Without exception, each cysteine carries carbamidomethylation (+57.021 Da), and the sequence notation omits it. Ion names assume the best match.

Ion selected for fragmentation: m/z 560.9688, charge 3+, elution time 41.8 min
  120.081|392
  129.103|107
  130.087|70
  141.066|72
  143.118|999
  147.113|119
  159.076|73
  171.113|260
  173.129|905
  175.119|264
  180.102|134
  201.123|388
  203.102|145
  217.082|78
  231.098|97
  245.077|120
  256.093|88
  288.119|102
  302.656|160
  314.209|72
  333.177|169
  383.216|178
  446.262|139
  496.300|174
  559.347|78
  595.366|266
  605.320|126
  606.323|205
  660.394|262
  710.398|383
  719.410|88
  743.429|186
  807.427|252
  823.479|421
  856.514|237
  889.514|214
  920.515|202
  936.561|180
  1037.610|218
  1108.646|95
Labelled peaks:
175.119: y1 +R
383.216: y3 +AH
496.300: y4 +L
595.366: y5 +V
710.398: y6 +D
823.479: y7 +I
936.561: y8 +I
1037.610: y9 +T
1108.646: y10 +A
171.113: b2 +GL
143.118: a2
First choice: GLGTDEATIIDVLAHR (prob. 0.99)
Calculated mass: 1679.8842 Da
Share of listed intensity explained: 39%
Backbone bonds with an ion: 10 of 15
Protein: Annexin (EmuJ_000243600, A0A087W1V1)
Residues: 25-40
Measured neutral mass: 1679.885 Da

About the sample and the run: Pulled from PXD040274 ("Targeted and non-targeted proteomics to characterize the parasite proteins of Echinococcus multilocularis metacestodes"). This one is from Echinococcus multilocularis. Experimental condition: material: metacestode vesicle tissue; method: nanoLC C18, Q Exactive, data-dependent label-free. The proteins were cleaved with trypsin. Fragmentation: HCD.